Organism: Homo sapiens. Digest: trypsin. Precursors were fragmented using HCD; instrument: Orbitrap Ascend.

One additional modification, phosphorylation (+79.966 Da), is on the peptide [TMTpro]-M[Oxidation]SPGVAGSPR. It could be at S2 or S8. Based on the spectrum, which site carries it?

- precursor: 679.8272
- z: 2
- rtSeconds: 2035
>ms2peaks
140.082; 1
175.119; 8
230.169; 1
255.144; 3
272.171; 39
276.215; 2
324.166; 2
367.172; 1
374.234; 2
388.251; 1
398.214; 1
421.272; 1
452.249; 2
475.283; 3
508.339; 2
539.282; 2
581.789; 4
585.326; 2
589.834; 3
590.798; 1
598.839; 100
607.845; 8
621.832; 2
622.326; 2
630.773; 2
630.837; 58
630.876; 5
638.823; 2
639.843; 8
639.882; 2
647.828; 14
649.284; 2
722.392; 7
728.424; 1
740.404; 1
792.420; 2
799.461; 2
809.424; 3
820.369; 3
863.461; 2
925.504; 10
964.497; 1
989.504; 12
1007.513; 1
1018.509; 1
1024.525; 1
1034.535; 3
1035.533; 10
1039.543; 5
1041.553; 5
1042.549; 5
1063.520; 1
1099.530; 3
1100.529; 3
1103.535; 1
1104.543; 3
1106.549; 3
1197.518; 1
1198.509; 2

S8 fits b2 at 539.282, y8 at 820.369 and b6 at 863.461; the alternative, S2, fails to. The answer is S8, corresponding to [TMTpro]-M[Oxidation]SPGVAGS[Phospho]PR.

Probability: 0.99
Peaks accounted for: 175.119: y1; 272.171: y2; 820.369: y8; 452.249: b1; 539.282: b2; 792.420: b5; 863.461: b6; 255.144: y2-NH3; 398.214: y4-H3PO4; 722.392: y8-H3PO4; 809.424: y9-H3PO4; 475.283: b2-CH4SO; 728.424: b5-CH4SO; 799.461: b6-CH4SO; 989.504: b8-H3PO4; 630.837: precursor-H3PO4²⁺; 647.828: precursor-CH4SO²⁺